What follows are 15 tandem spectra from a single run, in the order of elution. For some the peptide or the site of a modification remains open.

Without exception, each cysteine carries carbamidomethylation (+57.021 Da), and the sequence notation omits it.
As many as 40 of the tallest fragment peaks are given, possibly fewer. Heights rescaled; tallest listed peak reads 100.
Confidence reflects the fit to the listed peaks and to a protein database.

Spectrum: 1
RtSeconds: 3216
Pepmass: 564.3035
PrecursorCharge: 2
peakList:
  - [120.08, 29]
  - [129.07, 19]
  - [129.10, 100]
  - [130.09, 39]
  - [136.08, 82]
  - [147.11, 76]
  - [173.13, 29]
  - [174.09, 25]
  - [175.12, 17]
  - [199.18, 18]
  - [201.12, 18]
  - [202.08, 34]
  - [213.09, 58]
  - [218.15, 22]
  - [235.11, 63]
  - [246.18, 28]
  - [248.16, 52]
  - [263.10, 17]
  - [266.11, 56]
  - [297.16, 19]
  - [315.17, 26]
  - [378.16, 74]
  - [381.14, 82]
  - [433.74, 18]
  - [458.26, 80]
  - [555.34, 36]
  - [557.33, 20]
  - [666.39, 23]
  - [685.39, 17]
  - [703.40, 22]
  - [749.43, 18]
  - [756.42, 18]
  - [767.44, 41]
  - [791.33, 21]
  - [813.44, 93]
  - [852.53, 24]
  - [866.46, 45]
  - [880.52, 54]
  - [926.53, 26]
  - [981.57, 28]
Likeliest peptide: KEGGQLDGPVK
Assignment confidence: 85%
Close rivals: KGEGQLDGPVK, 5%
The order of two neighbouring residues is in doubt.
Error: -5.1 ppm
Taxon: Cricetulus griseus
Ions assigned (first sequence): 129.10 y1-H2O; 130.09 y1-NH3; 147.11 y1; 246.18 y2; 297.16 b3-H2O; 315.17 b3; 756.42 y7; 813.44 y8

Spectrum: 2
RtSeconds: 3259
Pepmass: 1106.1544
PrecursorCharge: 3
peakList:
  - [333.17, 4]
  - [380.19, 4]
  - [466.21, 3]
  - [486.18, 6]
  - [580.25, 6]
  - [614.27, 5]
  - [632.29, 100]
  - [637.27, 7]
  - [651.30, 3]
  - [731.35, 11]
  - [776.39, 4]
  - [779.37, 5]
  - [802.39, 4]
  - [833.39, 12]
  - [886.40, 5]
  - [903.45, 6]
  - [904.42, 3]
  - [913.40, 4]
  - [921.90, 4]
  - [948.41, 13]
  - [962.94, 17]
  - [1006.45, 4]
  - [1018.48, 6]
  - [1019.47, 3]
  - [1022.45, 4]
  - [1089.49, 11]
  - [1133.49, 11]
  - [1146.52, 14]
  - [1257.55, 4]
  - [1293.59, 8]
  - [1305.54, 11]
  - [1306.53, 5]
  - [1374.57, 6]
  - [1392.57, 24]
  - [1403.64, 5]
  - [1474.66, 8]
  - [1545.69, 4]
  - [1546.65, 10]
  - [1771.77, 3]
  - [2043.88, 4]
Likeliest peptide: HAEQNGPVDGQGDSPGPQAAEQGADTAVPSDADK
Assignment confidence: 99%
Error: -3.0 ppm
Ions assigned: 333.17 y3; 380.19 internal PGPQ; 466.21 b4; 486.18 internal PSDAD; 580.25 b5; 614.27 y6-H2O; 632.29 y6; 637.27 b6; 731.35 y7; 802.39 y8; 833.39 b8; 886.40 y9-NH3; 903.45 y9; 913.40 b19-NH3^2; 921.90 b19^2; 948.41 b9; 962.94 y20^2; 1018.48 y10; 1089.49 y11; 1133.49 b11; 1146.52 y12; 1257.55 y13-NH3; 1305.54 b13; 1374.57 b14-H2O; 1392.57 b14; 1403.64 y14; 1474.66 y15; 1545.69 y16; 1546.65 b16; 1771.77 b18

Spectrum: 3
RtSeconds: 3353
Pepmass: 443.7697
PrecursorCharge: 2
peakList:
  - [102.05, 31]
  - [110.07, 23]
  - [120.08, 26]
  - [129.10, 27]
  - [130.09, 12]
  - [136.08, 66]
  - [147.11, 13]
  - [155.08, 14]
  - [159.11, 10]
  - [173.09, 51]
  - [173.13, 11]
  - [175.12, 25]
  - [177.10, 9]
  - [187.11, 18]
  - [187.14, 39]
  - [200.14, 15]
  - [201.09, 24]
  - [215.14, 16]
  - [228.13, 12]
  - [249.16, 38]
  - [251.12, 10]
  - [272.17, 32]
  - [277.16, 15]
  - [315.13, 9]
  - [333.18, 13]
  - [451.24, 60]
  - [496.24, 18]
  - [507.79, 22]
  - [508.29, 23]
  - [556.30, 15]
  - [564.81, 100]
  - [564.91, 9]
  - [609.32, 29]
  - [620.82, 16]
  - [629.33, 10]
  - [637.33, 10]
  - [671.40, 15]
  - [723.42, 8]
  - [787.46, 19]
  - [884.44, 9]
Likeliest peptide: VSVNILNK
Assignment confidence: 70%
Close rivals: another sequence or form, 30%
Ions assigned: 129.10 y1-H2O; 130.09 y1-NH3; 147.11 y1; 159.11 a2; 187.11 b2; 723.42 b7-NH3; 787.46 y7

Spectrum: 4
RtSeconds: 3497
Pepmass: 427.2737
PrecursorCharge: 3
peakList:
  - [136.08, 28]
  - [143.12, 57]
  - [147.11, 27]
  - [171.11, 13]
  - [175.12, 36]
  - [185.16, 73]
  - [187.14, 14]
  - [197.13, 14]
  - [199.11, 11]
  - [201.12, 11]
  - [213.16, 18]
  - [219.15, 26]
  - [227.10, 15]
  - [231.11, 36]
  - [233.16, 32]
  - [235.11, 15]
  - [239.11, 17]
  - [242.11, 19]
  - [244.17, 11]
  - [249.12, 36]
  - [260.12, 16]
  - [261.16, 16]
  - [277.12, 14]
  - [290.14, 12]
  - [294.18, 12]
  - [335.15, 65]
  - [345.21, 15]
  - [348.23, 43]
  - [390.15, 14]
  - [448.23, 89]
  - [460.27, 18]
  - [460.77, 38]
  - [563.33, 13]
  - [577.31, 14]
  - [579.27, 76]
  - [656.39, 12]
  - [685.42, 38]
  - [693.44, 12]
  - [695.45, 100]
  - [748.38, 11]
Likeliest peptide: LVTTGIPVVKPR
Assignment confidence: 90%
Error: -2.4 ppm
Ions assigned: 175.12 y1; 185.16 a2; 213.16 b2; 242.11 internal TTG-H2O; 260.12 internal TTG; 348.23 y6^2; 695.45 y6

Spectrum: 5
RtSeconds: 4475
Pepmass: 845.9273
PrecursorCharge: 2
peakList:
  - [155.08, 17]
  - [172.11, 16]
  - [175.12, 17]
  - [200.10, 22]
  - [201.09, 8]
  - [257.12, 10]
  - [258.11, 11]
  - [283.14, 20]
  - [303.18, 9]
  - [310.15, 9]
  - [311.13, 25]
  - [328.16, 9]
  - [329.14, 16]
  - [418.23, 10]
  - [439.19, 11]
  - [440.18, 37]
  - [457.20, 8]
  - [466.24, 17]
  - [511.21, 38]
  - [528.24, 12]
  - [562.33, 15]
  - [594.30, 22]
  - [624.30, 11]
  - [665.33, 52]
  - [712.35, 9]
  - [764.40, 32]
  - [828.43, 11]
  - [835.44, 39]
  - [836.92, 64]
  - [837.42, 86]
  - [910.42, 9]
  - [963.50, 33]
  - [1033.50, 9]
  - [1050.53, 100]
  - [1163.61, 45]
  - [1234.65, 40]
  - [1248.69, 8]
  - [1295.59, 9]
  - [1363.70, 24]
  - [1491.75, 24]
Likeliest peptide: QAGAEALSQAVAQYQR
Assignment confidence: 99%
Error: -2.0 ppm
Ions assigned: 172.11 a2; 175.12 y1; 200.10 b2; 201.09 internal AE; 257.12 b3; 258.11 internal GAE; 303.18 y2; 310.15 b4-H2O; 311.13 b4-NH3; 328.16 b4; 329.14 internal AGAE; 439.19 b5-H2O; 440.18 b5-NH3; 457.20 b5; 466.24 y3; 511.21 b6-NH3; 528.24 b6; 594.30 y4; 624.30 b7-NH3; 665.33 y5; 764.40 y6; 835.44 y7; 836.92 parent-H2O^2; 837.42 parent-H2O^2+i; 910.42 b10-NH3; 963.50 y8; 1033.50 y9-NH3; 1050.53 y9; 1163.61 y10; 1234.65 y11; 1363.70 y12; 1491.75 y14

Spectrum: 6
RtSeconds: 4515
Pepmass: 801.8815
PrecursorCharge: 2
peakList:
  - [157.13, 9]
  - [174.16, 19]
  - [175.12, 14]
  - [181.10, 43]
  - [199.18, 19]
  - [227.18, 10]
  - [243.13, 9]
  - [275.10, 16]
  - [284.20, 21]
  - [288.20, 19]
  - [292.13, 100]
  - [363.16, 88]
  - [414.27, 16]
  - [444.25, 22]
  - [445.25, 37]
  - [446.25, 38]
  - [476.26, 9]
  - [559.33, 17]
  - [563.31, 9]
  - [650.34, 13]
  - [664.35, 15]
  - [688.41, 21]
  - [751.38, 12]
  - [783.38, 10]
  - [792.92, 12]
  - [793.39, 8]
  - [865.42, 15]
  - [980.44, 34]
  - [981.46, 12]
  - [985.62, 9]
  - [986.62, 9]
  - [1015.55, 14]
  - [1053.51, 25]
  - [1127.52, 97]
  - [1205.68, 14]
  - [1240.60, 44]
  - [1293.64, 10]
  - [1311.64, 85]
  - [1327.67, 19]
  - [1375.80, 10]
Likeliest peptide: YQAIFDNTSSLTDK
Assignment confidence: 99%
Error: -5.5 ppm
Ions assigned: 275.10 b2-NH3; 292.13 b2; 363.16 b3; 476.26 b4; 563.31 y5; 650.34 y6; 751.38 y7; 865.42 y8; 980.44 y9; 1127.52 b10; 1240.60 b11; 1293.64 y12-H2O; 1311.64 y12

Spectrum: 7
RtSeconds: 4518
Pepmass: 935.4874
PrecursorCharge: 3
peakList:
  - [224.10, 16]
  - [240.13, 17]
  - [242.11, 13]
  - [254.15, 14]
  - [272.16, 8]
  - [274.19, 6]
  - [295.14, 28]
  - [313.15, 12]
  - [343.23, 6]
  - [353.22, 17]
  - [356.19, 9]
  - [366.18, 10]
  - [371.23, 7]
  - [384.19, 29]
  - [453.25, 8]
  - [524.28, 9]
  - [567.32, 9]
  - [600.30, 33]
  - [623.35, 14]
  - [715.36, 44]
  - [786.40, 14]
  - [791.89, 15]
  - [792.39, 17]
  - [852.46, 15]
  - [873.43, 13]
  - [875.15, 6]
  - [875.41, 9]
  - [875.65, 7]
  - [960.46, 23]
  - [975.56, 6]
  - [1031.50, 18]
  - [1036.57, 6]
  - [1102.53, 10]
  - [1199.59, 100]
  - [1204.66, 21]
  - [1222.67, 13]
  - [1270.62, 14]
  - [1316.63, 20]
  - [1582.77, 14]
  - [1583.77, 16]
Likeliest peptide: LASVPAGGAVAVSAAPGSAAPAASSAPAAAEEK
Assignment confidence: 90%
Error: +1.8 ppm
Taxon: Cricetulus griseus
Ions assigned: 224.10 internal PGS-H2O; 240.13 internal AAP; 242.11 internal PGS; 254.15 b3-H2O; 272.16 b3; 313.15 internal APGS; 353.22 b4-H2O; 384.19 internal PGSAA; 453.25 internal PAGGAV; 600.30 y13^2; 715.36 y7; 786.40 y8; 791.89 y18^2; 792.39 y18^2+i; 873.43 y9; 960.46 y10; 975.56 b12-H2O; 1031.50 y11; 1102.53 y12; 1199.59 y13; 1204.66 b15-H2O; 1222.67 b15; 1270.62 y14; 1582.77 y18; 1583.77 y18+i

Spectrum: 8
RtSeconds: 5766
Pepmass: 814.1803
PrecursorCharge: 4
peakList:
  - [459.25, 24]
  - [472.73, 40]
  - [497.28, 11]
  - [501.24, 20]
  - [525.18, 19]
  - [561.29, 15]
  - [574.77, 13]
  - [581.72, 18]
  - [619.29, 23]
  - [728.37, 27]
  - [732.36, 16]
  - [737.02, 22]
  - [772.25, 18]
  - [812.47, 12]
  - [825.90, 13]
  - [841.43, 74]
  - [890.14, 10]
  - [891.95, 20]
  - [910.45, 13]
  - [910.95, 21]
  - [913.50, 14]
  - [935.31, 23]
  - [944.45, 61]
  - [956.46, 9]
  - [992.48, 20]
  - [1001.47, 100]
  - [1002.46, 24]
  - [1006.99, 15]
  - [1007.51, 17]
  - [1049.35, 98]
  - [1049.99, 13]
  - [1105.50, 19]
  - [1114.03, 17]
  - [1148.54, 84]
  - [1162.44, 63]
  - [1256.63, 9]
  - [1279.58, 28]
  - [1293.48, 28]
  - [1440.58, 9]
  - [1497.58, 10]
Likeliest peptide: TAPVQAPPAPVLVTETPEPAMPSGVYRPPGAR
Assignment confidence: 60%
Close rivals: another sequence or form, 40%
Ions assigned: 497.28 y5; 561.29 y16^3; 728.37 y14^2; 841.43 y16^2; 891.95 y17^2; 956.46 y18^2; 1006.99 y19^2
Probable co-eluting peptide: DMHGDSEYNIMFGPDICGPGTK (3+, m/z 814.34): 459.25 y5; 772.25 b7; 935.31 b8; 944.45 y9; 1001.47 y10; 1148.54 y11; 1162.44 b10; 1279.58 y12; 1293.48 b11

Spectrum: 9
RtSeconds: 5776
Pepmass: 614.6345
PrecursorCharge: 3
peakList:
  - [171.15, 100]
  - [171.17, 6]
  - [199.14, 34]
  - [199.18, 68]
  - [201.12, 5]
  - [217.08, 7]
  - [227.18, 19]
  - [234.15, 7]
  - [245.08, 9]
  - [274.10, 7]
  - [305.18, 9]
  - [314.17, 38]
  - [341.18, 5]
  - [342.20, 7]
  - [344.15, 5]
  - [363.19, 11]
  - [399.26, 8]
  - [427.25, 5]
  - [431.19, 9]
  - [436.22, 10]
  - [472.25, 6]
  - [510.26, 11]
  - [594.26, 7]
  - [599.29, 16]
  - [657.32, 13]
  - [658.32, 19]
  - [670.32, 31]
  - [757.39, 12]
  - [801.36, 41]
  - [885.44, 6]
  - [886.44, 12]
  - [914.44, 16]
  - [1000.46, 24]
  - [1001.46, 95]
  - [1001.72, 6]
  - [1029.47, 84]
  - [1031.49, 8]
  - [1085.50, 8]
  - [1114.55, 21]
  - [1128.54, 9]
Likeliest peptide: TDGLAWLGDVQTHSWR
Assignment confidence: 60%
Close rivals: another sequence or form, 40%
Ions assigned: 217.08 b2; 274.10 b3; 757.39 b7; 1085.50 y9
Probable co-eluting peptide: LLDEVFFSEK (2+, m/z 613.82): 227.18 b2; 342.20 b3; 363.19 y3; 510.26 y4; 657.32 y5; 885.44 y7; 1000.46 y8

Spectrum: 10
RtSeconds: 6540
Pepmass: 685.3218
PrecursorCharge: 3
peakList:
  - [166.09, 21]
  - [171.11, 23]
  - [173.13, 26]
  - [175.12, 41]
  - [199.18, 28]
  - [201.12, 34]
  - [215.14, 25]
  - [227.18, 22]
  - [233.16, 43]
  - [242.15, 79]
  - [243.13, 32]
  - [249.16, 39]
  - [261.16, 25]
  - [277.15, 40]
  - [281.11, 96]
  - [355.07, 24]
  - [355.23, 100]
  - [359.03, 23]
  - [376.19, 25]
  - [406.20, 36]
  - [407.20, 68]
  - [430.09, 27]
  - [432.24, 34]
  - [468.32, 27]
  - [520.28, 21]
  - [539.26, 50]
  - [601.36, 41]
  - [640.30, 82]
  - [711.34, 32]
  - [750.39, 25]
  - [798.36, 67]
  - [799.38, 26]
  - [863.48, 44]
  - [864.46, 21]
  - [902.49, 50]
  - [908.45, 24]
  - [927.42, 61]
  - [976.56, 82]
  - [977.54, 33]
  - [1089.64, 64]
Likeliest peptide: YSESLLFSSLESATYSNR
Assignment confidence: 90%
Error: -9.9 ppm
Ions assigned: 175.12 y1; 376.19 y3; 539.26 y4; 640.30 y5; 711.34 y6; 798.36 y7; 927.42 y8

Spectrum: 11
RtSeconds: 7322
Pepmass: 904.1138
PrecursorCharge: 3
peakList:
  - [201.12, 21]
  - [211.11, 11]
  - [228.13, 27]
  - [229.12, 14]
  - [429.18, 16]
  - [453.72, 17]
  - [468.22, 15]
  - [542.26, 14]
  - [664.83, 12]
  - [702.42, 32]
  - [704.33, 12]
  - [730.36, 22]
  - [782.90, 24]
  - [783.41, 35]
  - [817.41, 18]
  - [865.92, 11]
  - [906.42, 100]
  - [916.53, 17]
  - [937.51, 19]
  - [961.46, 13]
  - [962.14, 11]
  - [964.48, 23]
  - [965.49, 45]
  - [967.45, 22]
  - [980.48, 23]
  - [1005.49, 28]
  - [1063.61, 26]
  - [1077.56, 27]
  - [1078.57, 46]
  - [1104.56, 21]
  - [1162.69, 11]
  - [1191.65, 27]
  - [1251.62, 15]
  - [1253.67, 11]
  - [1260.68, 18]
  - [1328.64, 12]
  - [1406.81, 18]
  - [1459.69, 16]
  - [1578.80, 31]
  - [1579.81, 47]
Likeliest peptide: DIMSIYKEPPPGMFVVPDTVDMTK
Assignment confidence: 90%
Error: +3.4 ppm
Ions assigned: 201.12 a2; 211.11 b2-H2O; 229.12 b2; 429.18 b4-H2O; 453.72 y8^2; 542.26 b5-H2O; 664.83 b12^2; 730.36 b13^2; 817.41 y15^2; 865.92 y16^2; 906.42 y8; 980.48 b8; 1005.49 y9; 1104.56 y10; 1251.62 y11; 1328.64 b12; 1459.69 b13

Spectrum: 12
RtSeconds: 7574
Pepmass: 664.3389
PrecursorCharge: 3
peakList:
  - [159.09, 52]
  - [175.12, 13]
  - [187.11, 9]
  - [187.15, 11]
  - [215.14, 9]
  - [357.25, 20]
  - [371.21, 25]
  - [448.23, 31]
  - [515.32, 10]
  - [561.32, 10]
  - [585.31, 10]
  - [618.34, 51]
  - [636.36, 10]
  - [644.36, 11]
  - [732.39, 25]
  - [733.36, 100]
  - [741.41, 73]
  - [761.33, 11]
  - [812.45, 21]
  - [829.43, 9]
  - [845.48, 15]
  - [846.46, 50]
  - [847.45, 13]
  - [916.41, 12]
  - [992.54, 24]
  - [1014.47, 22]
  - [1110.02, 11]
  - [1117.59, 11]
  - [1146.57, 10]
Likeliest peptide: LSSQEESIGTLLDGIICR
Assignment confidence: 90%
Error: -4.6 ppm
Taxon: Cricetulus griseus
Ions assigned: 175.12 y1; 187.15 internal TL-CO; 215.14 internal TL; 448.23 y3; 561.32 y4; 618.34 y5; 733.36 y6; 761.33 b7; 829.43 y7-NH3; 846.46 y7; 1014.47 b10-H2O; 1117.59 y10

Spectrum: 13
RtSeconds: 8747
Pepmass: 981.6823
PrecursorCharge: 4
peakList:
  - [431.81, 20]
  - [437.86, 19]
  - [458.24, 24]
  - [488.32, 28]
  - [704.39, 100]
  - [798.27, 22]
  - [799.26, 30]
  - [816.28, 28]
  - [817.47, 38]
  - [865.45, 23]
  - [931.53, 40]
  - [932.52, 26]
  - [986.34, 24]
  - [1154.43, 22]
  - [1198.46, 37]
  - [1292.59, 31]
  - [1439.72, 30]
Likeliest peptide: DNGPDGMEPEGVIESNWNEIVDSFDDMNLSESLLR
Assignment confidence: 60%
Close rivals: another sequence or form, 40%
Ions assigned: 488.32 y4; 704.39 y6; 798.27 b8-H2O; 799.26 b8-NH3; 816.28 b8; 817.47 y7; 931.53 y8; 1198.46 b12; 1292.59 y11

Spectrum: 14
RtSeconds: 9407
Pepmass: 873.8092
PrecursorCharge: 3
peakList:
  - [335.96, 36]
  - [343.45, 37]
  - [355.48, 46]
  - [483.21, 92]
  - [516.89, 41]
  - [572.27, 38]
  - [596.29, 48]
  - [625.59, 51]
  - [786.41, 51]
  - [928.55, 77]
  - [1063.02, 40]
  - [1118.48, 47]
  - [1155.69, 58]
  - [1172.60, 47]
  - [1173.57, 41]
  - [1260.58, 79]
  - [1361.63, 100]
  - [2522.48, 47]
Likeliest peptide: [-17.0265]-QLEELVVEEAEVLNILTQVNVVR
Assignment confidence: 60%
Close rivals: another sequence or form, 40%
Ions assigned: 483.21 b4; 596.29 b5; 928.55 y8; 1155.69 y10

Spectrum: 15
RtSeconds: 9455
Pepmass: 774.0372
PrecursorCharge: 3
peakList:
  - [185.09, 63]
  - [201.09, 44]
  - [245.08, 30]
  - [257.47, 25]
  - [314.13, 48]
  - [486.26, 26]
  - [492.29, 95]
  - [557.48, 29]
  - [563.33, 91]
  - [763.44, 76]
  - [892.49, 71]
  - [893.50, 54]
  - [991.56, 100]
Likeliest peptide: [+42.0106]-AAEEEDEVEWVVESIAGFLR
Assignment confidence: 90%
Error: -0.4 ppm
Ions assigned: 185.09 b2; 201.09 internal AE; 245.08 internal ED; 314.13 b3; 492.29 y4; 563.33 y5; 763.44 y7; 892.49 y8; 991.56 y9

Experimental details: Sample species: Cricetulus griseus. Cells were lysed in RIPA buffer with sonication, then digested with trypsin by semi-automated SP3. Peptides were separated by nano C18 reversed-phase LC with a 150 min gradient and analysed by Orbitrap DDA (top 20 HCD) in positive mode. Sample details: strain: CHO-K1 (monoclonal antibody producing); material: cells; medium: SFM-II; treatment: temperature shift to 31 °C. Proteolysis: trypsin. The instrument in this experiment was Orbitrap Eclipse; ions were fragmented by HCD.